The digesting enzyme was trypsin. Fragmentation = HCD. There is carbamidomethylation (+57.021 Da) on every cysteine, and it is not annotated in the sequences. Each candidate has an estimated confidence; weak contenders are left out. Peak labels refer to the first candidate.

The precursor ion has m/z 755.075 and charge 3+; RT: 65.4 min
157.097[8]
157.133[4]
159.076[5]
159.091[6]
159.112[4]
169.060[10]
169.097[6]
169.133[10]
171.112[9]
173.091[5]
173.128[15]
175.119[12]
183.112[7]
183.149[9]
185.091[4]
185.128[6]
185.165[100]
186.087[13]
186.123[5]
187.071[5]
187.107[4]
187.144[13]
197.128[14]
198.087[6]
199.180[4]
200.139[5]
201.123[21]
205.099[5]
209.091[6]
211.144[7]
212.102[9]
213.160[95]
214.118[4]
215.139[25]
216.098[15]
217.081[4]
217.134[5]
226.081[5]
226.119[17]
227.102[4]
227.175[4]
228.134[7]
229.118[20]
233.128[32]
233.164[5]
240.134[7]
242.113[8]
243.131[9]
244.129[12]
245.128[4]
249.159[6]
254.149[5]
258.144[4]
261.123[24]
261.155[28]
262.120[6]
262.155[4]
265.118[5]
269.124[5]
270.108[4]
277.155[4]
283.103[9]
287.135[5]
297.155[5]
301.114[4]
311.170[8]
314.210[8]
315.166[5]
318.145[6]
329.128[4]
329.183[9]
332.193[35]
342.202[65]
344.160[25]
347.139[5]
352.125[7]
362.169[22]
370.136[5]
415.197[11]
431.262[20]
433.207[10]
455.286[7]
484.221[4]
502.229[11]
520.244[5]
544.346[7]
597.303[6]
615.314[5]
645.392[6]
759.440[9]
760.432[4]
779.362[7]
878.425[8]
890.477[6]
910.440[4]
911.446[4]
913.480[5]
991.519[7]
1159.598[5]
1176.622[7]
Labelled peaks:
a2	185.17
b2	213.16
b3	342.20
y3	332.19
y2	261.16
int(PYT-H2O)	344.16
int(PYT)	362.17
y4	431.26
y2-NH3	244.13
int(PYTA)	433.21
y7	759.44
int(NTL)	329.18
a3	314.21
int(NTL-H2O)	311.17
y9	991.52
b4	455.29
int(SLG-H2O)	240.13
y5	544.35
y8	890.48
y6	645.39
int(TMN)	347.14
int(GQT-H2O)	269.12
y3-NH3	315.17
int(GQT)	287.14
int(TMN-H2O)	329.13
int(SLG)	258.14
Proposed sequence: LVEIPYTASLGQTMNTLVANK, confident
PTMs: none; Calculated mass: 2262.1930 Da; Bonds covered: 11 of 20; Measured neutral mass: 2262.203 Da